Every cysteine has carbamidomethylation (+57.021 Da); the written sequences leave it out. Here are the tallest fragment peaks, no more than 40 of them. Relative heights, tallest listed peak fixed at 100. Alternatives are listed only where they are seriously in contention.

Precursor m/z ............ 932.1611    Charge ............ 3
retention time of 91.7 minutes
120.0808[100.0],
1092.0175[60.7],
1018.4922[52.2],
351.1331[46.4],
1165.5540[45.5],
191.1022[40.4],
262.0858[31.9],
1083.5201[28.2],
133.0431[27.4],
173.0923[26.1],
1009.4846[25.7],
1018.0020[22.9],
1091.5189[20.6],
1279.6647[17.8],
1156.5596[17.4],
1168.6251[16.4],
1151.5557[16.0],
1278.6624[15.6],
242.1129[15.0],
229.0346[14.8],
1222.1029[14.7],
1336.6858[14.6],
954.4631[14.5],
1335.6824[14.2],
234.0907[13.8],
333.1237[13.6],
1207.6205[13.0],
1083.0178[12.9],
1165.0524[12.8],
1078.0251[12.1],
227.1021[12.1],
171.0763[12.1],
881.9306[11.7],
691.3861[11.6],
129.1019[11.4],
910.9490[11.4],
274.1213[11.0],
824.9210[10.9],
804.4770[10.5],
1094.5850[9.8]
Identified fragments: 1168.63 -> b(21)^2
Proposed sequence: KHAVVNLINYQDDAELATRAIPELT
Confidence: possible, 60%

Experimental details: Sample species: Homo sapiens. Conditions of this sample: material: frontal cortex; clinical group: Alzheimer's disease. The protease here was Lys-N. Fragmentation was carried out by HCD, with Orbitrap Eclipse as the instrument.